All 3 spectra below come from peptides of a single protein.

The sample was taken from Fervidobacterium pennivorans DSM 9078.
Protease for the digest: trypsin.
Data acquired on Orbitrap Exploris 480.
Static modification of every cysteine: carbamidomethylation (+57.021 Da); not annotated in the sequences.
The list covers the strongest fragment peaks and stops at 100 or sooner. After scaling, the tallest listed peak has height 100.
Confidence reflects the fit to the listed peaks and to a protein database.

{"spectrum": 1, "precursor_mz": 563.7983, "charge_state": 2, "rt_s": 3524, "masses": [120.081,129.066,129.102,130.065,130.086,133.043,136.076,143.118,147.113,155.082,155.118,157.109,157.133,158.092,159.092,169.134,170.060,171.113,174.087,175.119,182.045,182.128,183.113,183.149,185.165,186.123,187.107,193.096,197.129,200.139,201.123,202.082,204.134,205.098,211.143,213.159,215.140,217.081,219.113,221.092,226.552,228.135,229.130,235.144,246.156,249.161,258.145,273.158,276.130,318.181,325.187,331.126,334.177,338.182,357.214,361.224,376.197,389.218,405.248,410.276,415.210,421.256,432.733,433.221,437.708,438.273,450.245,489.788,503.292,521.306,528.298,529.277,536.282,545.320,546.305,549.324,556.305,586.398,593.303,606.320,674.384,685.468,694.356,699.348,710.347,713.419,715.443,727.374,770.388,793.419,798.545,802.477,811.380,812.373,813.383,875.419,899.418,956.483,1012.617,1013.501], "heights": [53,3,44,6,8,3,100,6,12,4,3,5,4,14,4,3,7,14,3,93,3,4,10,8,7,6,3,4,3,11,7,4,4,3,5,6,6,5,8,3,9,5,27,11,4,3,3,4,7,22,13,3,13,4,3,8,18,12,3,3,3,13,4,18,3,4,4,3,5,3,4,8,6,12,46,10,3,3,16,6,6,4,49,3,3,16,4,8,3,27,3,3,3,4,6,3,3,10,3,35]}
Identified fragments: 120.081 [imm. F], 136.076 [imm. Y], 143.118 [a2], 157.109 [y1-18], 158.092 [y1-17], 171.113 [b2], 175.119 [y1], 183.113 [int VT-18], 193.096 [int GY-28], 201.123 [int VT], 221.092 [int GY], 258.145 [int VTG], 334.177 [b3], 421.256 [y3], 536.282 [y4], 593.303 [y5], 694.356 [y6], 793.419 [y7], 956.483 [y8], 1013.501 [y9]
Suggested sequence: IGYVTGDFVR
Estimated probability: 0.99

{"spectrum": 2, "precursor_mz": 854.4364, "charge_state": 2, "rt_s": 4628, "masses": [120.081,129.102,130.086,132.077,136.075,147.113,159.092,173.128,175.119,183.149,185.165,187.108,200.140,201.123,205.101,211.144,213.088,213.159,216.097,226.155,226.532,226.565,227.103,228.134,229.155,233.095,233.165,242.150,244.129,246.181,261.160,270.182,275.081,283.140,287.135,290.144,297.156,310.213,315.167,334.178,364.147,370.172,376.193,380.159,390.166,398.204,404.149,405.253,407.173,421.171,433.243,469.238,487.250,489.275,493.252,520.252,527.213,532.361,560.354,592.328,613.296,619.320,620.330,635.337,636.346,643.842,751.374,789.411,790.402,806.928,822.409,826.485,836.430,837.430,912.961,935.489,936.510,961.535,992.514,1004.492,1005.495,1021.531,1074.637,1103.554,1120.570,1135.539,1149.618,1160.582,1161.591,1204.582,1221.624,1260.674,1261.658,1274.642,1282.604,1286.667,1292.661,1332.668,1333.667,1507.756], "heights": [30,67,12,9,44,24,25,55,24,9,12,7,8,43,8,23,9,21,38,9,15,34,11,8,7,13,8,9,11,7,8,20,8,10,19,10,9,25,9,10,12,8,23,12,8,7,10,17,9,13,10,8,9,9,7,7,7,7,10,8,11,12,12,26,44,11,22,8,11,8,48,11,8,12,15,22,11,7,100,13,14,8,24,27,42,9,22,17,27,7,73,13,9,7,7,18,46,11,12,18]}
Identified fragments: 120.081 [imm. F], 173.128 [a2], 175.119 [y1], 201.123 [b2], 242.150 [int GLA], 287.135 [int SQA], 297.156 [int VSQ-18], 315.167 [int VSQ], 376.193 [y3], 398.204 [b4-18], 469.238 [b5-18], 487.250 [b5], 489.275 [y4], 619.320 [y5-17], 636.346 [y5], 751.374 [y6], 822.409 [y7], 935.489 [y8], 992.514 [y9], 1103.554 [y10-17], 1120.570 [y10], 1204.582 [y11-17], 1221.624 [y11], 1274.642 [y12-18], 1292.661 [y12], 1332.668 [b13], 1333.667 [b13 iso1], 1507.756 [y14]
Suggested sequence: TVSQATQGLADFINSR
Estimated probability: 0.99

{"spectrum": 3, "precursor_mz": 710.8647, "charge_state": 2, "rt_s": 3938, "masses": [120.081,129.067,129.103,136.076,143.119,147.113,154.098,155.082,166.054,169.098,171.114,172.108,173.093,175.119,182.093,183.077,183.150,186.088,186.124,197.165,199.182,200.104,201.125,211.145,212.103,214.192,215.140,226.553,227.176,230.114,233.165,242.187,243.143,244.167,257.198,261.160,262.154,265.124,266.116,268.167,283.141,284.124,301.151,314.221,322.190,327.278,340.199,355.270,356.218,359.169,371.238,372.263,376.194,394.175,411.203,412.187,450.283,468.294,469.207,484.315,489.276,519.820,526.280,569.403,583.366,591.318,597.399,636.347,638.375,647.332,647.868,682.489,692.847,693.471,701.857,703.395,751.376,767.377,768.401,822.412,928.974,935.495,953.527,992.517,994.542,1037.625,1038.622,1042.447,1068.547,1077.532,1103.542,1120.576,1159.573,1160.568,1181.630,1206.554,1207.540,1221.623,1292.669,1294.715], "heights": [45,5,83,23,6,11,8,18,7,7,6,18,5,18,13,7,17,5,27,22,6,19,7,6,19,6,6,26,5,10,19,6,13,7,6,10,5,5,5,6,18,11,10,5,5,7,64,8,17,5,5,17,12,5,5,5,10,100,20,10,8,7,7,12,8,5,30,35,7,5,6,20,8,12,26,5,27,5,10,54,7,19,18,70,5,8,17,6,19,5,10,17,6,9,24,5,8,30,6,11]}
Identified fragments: 120.081 [imm. F], 172.108 [a2], 175.119 [y1], 182.093 [b2-18], 183.077 [b2-17], 200.104 [b2], 262.154 [y2], 283.141 [b3-18], 284.124 [b3-17], 301.151 [b3], 359.169 [y3-17], 376.194 [y3], 411.203 [b4-18], 412.187 [b4-17], 469.207 [b5-17], 489.276 [y4], 636.347 [y5], 701.857 [precursor-18^2], 751.376 [y6], 767.377 [b8-18], 822.412 [y7], 935.495 [y8], 992.517 [y9], 1103.542 [y10-17], 1120.576 [y10], 1159.573 [b11], 1221.623 [y11], 1292.669 [y12]
Suggested sequence: QATQGLADFINSR
Estimated probability: 0.99

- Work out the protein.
  Phosphomannomutase (Ferpe_1295, H9UCY0).

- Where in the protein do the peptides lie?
  TVSQATQGLADFINSR (65-80), QATQGLADFINSR (68-80), IGYVTGDFVR (402-411).

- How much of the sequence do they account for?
  That is 26 of 573 residues, so 5%.